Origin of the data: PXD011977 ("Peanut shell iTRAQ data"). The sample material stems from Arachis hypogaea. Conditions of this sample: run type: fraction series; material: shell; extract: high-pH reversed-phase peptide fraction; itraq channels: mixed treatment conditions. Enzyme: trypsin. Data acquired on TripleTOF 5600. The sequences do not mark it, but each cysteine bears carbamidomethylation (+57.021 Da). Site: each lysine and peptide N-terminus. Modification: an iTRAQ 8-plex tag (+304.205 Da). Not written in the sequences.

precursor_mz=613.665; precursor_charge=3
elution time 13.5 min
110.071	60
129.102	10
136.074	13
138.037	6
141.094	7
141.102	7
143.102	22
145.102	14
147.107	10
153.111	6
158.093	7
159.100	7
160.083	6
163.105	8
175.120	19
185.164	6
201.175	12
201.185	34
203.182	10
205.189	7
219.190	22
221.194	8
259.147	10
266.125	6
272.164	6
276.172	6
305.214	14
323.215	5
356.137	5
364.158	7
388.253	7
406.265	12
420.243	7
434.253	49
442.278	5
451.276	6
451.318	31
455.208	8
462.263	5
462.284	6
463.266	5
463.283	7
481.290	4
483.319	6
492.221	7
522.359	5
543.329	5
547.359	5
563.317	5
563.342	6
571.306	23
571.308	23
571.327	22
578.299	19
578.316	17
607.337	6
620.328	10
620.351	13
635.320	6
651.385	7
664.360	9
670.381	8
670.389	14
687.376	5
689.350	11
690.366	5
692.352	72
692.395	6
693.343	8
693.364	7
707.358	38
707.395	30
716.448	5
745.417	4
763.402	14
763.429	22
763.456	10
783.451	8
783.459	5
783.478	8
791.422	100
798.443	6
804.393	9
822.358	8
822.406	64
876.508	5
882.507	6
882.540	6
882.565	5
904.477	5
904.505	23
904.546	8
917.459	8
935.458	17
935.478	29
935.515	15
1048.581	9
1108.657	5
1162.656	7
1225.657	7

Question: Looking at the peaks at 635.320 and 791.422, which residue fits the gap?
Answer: The interval measures 156.102 and matches arginine (R), residue mass 156.101.

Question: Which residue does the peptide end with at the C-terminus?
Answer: Arginine, R.

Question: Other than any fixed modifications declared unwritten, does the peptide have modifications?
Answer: No.

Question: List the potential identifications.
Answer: ENSRSGLPPHGVER [98%]

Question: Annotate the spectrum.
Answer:
- 175.120: y1+
- 904.505: y8+
- 434.253: b1+
- 635.320: b3+
- 791.422: b4+
- 935.478: b6+
- 1048.581: b7+
- 690.366: b10++
- 158.093: y1-NH3+
- 917.459: b6-H2O+
- 1225.657: b9-NH3+
- 406.265: a1+
- 607.337: a3+
- 763.429: a4+
- 110.071: Imm-H